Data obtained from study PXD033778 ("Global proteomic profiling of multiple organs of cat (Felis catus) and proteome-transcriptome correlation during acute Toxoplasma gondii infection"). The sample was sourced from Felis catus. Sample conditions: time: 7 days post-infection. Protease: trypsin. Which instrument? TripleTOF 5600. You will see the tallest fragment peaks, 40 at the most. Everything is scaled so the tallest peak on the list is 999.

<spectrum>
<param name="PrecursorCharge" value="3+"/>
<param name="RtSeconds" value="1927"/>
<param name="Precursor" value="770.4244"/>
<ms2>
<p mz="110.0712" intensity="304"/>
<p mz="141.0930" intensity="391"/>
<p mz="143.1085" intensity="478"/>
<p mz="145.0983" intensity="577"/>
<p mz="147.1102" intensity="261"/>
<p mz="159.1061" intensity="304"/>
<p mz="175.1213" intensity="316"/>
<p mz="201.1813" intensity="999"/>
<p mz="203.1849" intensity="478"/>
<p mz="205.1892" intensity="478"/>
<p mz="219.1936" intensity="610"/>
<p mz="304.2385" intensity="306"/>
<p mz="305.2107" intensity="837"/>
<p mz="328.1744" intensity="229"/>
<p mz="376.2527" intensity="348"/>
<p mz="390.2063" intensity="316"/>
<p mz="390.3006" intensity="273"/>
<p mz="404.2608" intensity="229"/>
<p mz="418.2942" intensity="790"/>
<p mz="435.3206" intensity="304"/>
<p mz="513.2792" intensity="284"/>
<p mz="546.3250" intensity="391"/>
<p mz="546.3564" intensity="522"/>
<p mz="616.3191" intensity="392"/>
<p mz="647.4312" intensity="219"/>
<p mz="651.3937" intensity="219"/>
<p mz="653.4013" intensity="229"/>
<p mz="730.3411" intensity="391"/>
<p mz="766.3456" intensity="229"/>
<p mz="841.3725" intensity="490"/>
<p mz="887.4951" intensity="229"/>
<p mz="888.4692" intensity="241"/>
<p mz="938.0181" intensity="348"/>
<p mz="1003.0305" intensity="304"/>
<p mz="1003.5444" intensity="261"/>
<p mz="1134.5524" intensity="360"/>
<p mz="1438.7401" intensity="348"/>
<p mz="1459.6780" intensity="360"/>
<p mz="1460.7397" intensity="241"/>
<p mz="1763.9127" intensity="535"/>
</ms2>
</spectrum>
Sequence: (+304.21)-LQPLDFK(+304.21)ENPEQSR
ID confidence: 90%
Molecular formula: C88[13C]14H165N27[15N]2O31
Calculated mass: 2308.2637 Da
Mass error: -5.3 ppm
Share of listed intensity explained: 33%
Cleavages seen: 6 of 13
Protein: Serpin family C member 1 (SERPINC1, A0ABI7WBG2)
Position in protein: 247-260
Taxon: Felis catus
Neutral mass: 2308.251 Da
Peak annotations:
y1: 175.1213
intact tag: 305.2107
y3: 390.2063
a1: 390.3006
b1: 418.2942
b2: 546.3564
y6: 730.3411
y7-H2O: 841.3725
b10-NH3^2: 887.4951
y9: 1438.7401
y12: 1763.9127